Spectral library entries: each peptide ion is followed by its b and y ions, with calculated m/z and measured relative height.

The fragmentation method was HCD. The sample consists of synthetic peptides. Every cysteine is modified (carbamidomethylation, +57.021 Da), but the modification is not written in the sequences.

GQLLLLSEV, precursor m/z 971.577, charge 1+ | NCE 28
peak 186.087 0.23 "b2"
peak 247.129 0.03 "y2"
peak 299.171 0.96 "b3"
peak 334.161 0.10 "y3"
peak 412.255 0.97 "b4"
peak 447.245 0.07 "y4"
peak 525.340 1.00 "b5"
peak 560.329 0.12 "y5"
peak 638.424 0.42 "b6"
peak 673.413 0.04 "y6"
peak 725.456 0.15 "b7"
peak 786.497 0.01 "y7"
peak 854.498 0.10 "b8"

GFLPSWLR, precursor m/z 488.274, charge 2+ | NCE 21
peak 175.119 0.01 "y1"
peak 205.097 0.25 "b2"
peak 288.203 0.01 "y2"
peak 318.181 0.19 "b3"
peak 329.687 0.38 "y5 2+"
peak 386.229 0.22 "y6 2+"
peak 415.234 0.01 "b4"
peak 474.282 0.01 "y3"
peak 561.314 0.03 "y4"
peak 658.367 1.00 "y5"
peak 771.451 0.09 "y6"
peak 801.429 0.01 "b7"

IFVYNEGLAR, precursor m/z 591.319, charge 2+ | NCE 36
peak 175.119 0.11 "y1"
peak 246.156 0.04 "y2"
peak 261.160 0.64 "b2"
peak 359.240 0.01 "y3"
peak 360.228 0.05 "b3"
peak 416.262 0.29 "y4"
peak 545.304 0.13 "y5"
peak 659.347 0.38 "y6"
peak 822.410 1.00 "y7"
peak 823.398 0.32 "b7"
peak 921.479 0.99 "y8"
peak 1068.547 0.26 "y9"

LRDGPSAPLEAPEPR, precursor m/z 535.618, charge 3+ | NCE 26
peak 249.637 0.28 "y4 2+"
peak 272.172 0.19 "y2"
peak 285.156 0.09 "y5 2+"
peak 349.185 0.09 "b7 2+"
peak 397.711 0.27 "b8 2+"
peak 401.214 0.02 "y3"
peak 454.253 0.08 "b9 2+"
peak 454.745 0.74 "y8 2+"
peak 490.264 0.04 "y9 2+"
peak 498.267 0.82 "y4"
peak 518.775 0.23 "b10 2+"
peak 554.293 0.11 "b11 2+"
peak 569.304 0.40 "y5"
peak 582.306 0.02 "y11 2+"
peak 626.326 0.06 "b6"
peak 697.363 1.00 "b7"
peak 698.347 0.82 "y6"
peak 715.867 0.02 "b14 2+"
peak 811.431 0.17 "y7"
peak 907.500 0.12 "b9"
peak 908.484 0.21 "y8"
peak 1036.542 0.08 "b10"
peak 1107.579 0.08 "b11"

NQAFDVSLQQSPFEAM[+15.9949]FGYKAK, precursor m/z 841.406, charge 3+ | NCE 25
peak 147.113 0.05 "y1"
peak 218.150 0.05 "y2"
peak 243.109 1.00 "b2"
peak 314.146 0.58 "b3"
peak 346.245 0.06 "y3"
peak 461.214 0.08 "b4"
peak 566.330 0.06 "y5"
peak 576.241 0.04 "b5"
peak 652.821 0.05 "y11 2+"
peak 675.310 0.08 "b6"
peak 696.337 0.08 "y12 2+"
peak 713.398 0.04 "y6"
peak 760.366 0.05 "y13 2+"
peak 824.395 0.17 "y14 2+"
peak 880.937 0.08 "y15 2+"
peak 924.453 0.28 "y16 2+"
peak 973.988 0.11 "y17 2+"
peak 1003.484 0.05 "b9"
peak 1031.501 0.14 "y18 2+"
peak 1105.035 0.20 "y19 2+"
peak 1304.634 0.14 "y11"
peak 1391.666 0.07 "y12"

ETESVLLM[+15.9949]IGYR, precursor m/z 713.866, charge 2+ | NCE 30
peak 175.119 0.08 "y1"
peak 231.098 0.12 "b2"
peak 338.182 0.09 "y2"
peak 360.140 0.04 "b3"
peak 384.707 0.01 "y6 2+"
peak 395.204 0.28 "y3"
peak 441.249 0.02 "y7 2+"
peak 447.172 0.05 "b4"
peak 490.784 0.01 "y8 2+"
peak 508.288 0.22 "y4"
peak 546.241 0.03 "b5"
peak 655.323 0.40 "y5"
peak 659.325 0.02 "b6"
peak 768.407 0.65 "y6"
peak 881.491 1.00 "y7"
peak 980.560 0.22 "y8"
peak 1067.592 0.29 "y9"
peak 1196.634 0.14 "y10"

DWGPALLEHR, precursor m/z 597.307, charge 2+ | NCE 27
peak 175.119 0.07 "y1"
peak 302.114 0.24 "b2"
peak 312.178 0.15 "y2"
peak 334.198 0.01 "y5 2+"
peak 359.135 0.09 "b3"
peak 369.716 0.02 "y6 2+"
peak 418.243 0.61 "y7 2+"
peak 441.220 0.16 "y3"
peak 446.754 1.00 "y8 2+"
peak 456.188 0.02 "b4"
peak 527.225 0.04 "b5"
peak 539.793 0.31 "y9 2+"
peak 554.305 0.31 "y4"
peak 640.309 0.05 "b6"
peak 667.389 0.20 "y5"
peak 738.426 0.10 "y6"
peak 753.393 0.02 "b7"
peak 835.478 0.35 "y7"
peak 882.436 0.01 "b8"
peak 892.500 0.69 "y8"
peak 1019.495 0.02 "b9"

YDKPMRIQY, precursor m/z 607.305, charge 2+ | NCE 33
peak 182.081 0.03 "y1"
peak 279.098 0.04 "b2"
peak 310.140 0.01 "y2"
peak 396.197 0.01 "b6 2+"
peak 404.213 0.06 "y6 2+"
peak 407.193 0.01 "b3"
peak 423.224 0.01 "y3"
peak 452.739 0.01 "b7 2+"
peak 468.260 0.13 "y7 2+"
peak 504.245 0.01 "b4"
peak 516.768 0.03 "b8 2+"
peak 525.774 0.05 "y8 2+"
peak 579.325 0.03 "y4"
peak 635.286 0.01 "b5"
peak 710.365 0.06 "y5"
peak 791.387 0.03 "b6"
peak 807.418 1.00 "y6"
peak 904.471 0.01 "b7"
peak 935.513 0.08 "y7"
peak 1032.530 0.01 "b8"
peak 1050.540 0.04 "y8"

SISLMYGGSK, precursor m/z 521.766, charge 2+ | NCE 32
peak 147.113 0.02 "y1"
peak 201.123 0.31 "b2"
peak 234.145 0.02 "y2"
peak 288.155 0.07 "b3"
peak 291.166 0.05 "y3"
peak 321.649 0.01 "y6 2+"
peak 348.188 0.14 "y4"
peak 378.191 0.01 "y7 2+"
peak 401.239 0.01 "b4"
peak 421.707 0.01 "y8 2+"
peak 511.251 0.23 "y5"
peak 642.292 0.30 "y6"
peak 755.376 0.13 "y7"
peak 842.408 1.00 "y8"
peak 955.492 0.01 "y9"

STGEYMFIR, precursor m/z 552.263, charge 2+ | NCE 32
peak 175.119 0.14 "y1"
peak 189.087 0.27 "b2"
peak 246.108 0.02 "b3"
peak 283.660 0.01 "y4 2+"
peak 288.203 0.07 "y2"
peak 365.191 0.02 "y5 2+"
peak 375.151 0.04 "b4"
peak 435.271 0.20 "y3"
peak 508.747 0.01 "y8 2+"
peak 538.214 0.01 "b5"
peak 566.312 0.30 "y4"
peak 729.375 0.57 "y5"
peak 858.418 0.16 "y6"
peak 915.439 1.00 "y7"
peak 1016.487 0.02 "y8"

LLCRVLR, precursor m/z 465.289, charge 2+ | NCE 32
peak 175.119 1.00 "y1"
peak 227.175 0.23 "b2"
peak 272.190 0.04 "y4 2+"
peak 288.203 0.11 "y2"
peak 321.691 0.03 "b5 2+"
peak 352.205 0.13 "y5 2+"
peak 387.206 0.03 "b3"
peak 387.271 0.18 "y3"
peak 408.747 0.18 "y6 2+"
peak 543.307 0.16 "b4"
peak 642.376 0.23 "b5"
peak 703.403 0.09 "y5"
peak 755.460 0.46 "b6"
peak 816.487 0.01 "y6"

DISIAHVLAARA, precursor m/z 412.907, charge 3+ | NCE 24
peak 229.118 0.07 "b2"
peak 246.156 0.01 "y2"
peak 300.695 0.01 "y6 2+"
peak 316.150 0.01 "b3"
peak 317.193 0.01 "y3"
peak 369.224 0.08 "y7 2+"
peak 388.230 0.03 "y4"
peak 404.743 0.12 "y8 2+"
peak 461.285 0.05 "y9 2+"
peak 501.314 0.08 "y5"
peak 504.801 1.00 "y10 2+"
peak 561.343 0.01 "y11 2+"
peak 600.383 0.06 "y6"
peak 637.330 0.01 "b6"
peak 736.399 0.01 "b7"
peak 737.442 0.02 "y7"
peak 808.479 0.02 "y8"

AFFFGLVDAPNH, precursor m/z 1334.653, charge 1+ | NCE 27
peak 156.077 0.16 "y1"
peak 270.120 0.08 "y2"
peak 366.181 0.06 "b3"
peak 367.172 1.00 "y3"
peak 438.210 0.86 "y4"
peak 513.250 0.03 "b4"
peak 553.237 0.59 "y5"
peak 570.271 0.11 "b5"
peak 652.305 0.30 "y6"
peak 683.355 0.28 "b6"
peak 765.389 0.08 "y7"
peak 782.424 0.18 "b7"
peak 822.410 0.21 "y8"
peak 897.451 0.21 "b8"
peak 968.488 0.35 "b9"
peak 969.479 0.10 "y9"
peak 1065.540 0.02 "b10"
peak 1116.547 0.10 "y10"
peak 1179.583 0.05 "b11"
peak 1263.616 0.03 "y11"